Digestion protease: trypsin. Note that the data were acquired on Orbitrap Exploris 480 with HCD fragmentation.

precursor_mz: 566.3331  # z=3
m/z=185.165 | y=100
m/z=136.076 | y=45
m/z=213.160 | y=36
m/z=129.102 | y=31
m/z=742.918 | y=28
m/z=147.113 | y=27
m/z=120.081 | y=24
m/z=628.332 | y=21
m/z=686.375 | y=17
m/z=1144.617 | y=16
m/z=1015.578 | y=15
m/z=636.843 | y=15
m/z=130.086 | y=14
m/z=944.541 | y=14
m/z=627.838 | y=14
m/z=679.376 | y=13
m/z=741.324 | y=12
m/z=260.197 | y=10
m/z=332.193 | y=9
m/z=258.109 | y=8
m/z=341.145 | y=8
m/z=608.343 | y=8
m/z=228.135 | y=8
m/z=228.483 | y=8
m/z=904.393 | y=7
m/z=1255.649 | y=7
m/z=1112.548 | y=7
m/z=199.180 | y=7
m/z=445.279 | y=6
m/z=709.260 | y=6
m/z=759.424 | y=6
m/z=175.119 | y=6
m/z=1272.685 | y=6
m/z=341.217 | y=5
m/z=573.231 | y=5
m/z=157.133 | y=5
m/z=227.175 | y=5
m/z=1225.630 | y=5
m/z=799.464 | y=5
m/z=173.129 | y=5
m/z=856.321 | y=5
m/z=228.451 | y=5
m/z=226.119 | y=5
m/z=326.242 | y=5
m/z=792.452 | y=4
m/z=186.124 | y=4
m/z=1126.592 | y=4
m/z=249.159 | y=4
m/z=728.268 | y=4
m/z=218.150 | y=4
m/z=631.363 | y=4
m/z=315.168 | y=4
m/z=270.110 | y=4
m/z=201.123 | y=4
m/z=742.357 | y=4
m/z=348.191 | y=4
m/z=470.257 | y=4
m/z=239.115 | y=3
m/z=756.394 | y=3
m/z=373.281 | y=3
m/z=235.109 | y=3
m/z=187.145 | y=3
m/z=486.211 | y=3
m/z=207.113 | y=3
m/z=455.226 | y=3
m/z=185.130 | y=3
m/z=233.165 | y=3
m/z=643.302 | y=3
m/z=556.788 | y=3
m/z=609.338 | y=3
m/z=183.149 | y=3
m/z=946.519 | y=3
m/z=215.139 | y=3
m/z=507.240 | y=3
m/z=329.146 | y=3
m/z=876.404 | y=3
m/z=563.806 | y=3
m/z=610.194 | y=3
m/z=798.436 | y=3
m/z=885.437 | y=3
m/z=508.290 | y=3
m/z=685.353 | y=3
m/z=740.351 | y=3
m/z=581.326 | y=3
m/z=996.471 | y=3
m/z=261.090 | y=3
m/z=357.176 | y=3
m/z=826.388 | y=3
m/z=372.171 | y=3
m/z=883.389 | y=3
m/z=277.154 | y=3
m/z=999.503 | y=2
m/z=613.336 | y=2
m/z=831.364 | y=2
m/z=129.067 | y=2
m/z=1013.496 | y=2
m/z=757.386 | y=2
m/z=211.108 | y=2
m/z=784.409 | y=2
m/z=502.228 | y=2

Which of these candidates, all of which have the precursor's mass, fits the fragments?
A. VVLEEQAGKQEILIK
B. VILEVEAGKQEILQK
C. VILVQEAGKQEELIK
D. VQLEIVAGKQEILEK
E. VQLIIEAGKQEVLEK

Option C: VILVQEAGKQEELIK. The b and y ion matches total 5 for A, 6 for B, 17 for C, 10 for D and 4 for E.

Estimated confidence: 99%
What each peak is:
a2+ 185.165
b2+ 213.160
y1-H2O+ 129.102
y13++ 742.918
y1+ 147.113
y11-NH3++ 628.332
y12++ 686.375
y10+ 1144.617
y9+ 1015.578
y11++ 636.843
y1-NH3+ 130.086
y8+ 944.541
y11-H2O++ 627.838
y2+ 260.197
QE internal 258.109
VQ internal 228.135
y11-NH3+ 1255.649
IL-CO internal 199.180
y6+ 759.424
y11+ 1272.685
LVQ internal 341.217
IL internal 227.175
y14++ 799.464
b3+ 326.242
GK internal 186.124
y5+ 631.363
LVQE internal 470.257
y3+ 373.281
y3++ 187.145
QEA internal 329.146
y10-H2O++ 563.806
y9++ 508.290
VQE internal 357.176
AG internal 129.067
Likely co-fragmented peptide: AYHNSPAYLAYINAK (3+), giving y2+ 218.150, b2+ 235.109, y3+ 332.193, y4+ 445.279, b4+ 486.211, y5+ 608.343, y6+ 679.376, b8+ 904.393